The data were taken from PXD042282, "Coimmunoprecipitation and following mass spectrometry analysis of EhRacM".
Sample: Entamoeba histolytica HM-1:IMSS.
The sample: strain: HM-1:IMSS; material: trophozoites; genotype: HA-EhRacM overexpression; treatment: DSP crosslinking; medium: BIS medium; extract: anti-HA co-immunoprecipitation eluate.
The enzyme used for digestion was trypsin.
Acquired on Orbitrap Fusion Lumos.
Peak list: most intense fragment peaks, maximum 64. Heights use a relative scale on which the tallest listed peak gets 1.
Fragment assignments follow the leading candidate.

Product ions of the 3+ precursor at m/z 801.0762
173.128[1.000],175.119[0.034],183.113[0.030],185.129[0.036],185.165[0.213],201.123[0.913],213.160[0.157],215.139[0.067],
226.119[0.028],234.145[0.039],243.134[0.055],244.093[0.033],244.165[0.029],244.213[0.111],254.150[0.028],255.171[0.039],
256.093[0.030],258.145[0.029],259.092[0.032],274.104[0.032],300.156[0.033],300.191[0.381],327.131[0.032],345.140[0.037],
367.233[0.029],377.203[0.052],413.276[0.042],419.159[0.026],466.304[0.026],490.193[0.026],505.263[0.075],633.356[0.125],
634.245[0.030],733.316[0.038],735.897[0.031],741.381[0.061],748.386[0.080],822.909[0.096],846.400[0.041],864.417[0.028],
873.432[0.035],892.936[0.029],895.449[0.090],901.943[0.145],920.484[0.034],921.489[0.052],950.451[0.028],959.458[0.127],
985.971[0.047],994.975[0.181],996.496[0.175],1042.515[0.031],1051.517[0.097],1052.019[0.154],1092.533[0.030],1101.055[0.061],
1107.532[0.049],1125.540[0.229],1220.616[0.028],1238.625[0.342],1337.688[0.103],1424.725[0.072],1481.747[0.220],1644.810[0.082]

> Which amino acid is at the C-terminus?
Lysine, i.e. K.

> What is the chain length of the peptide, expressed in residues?
Number of residues: 22.

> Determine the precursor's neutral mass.
The expression (m/z − 1.00728) × 3 evaluates to 2400.207 Da.

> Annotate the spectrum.
- 377.203: y3 +TEK
- 505.263: y4 +Q
- 633.356: y5 +K
- 748.386: y6 +D
- 895.449: y7 +F
- 996.496: y8 +T
- 1125.540: y9 +E
- 1238.625: y10 +I
- 1337.688: y11 +V
- 1424.725: y12 +S
- 1481.747: y13 +G
- 741.381: y13 2+
- 1644.810: y14 +Y
- 822.909: y14 2+
- 873.432: y15 2+ +T
- 901.943: y16 2+ +G
- 959.458: y17 2+ +D
- 994.975: y18 2+ +A
- 1051.517: y19 2+ +L
- 1101.055: y20 2+ +V
- 201.123: b2 +TV
- 300.191: b3 +V
- 413.276: b4 +L
- 258.145: y2-H2O
- 1107.532: y9-H2O
- 1220.616: y10-H2O
- 892.936: y16-H2O 2+
- 950.451: y17-H2O 2+
- 985.971: y18-H2O 2+
- 1042.515: y19-H2O 2+
- 1092.533: y20-NH3 2+
- 183.113: b2-H2O
- 466.304: b5-H2O
- 173.128: a2
- 185.129: int(LA)
- 185.165: int(VL-CO)
- 213.160: int(VL)
- 215.139: int(IE-CO)
- 243.134: int(IE)
- 244.093: int(ADG)
- 256.093: int(DGT-H2O)
- 274.104: int(DGT)
- 300.156: int(LAD)
- 345.140: int(ADGT)
- 1052.019: y19 2+ M+1

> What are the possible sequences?
TVVLADGTYGSVIETFDKQTEK - almost certain

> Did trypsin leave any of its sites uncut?
The sequence shows 1: after K18.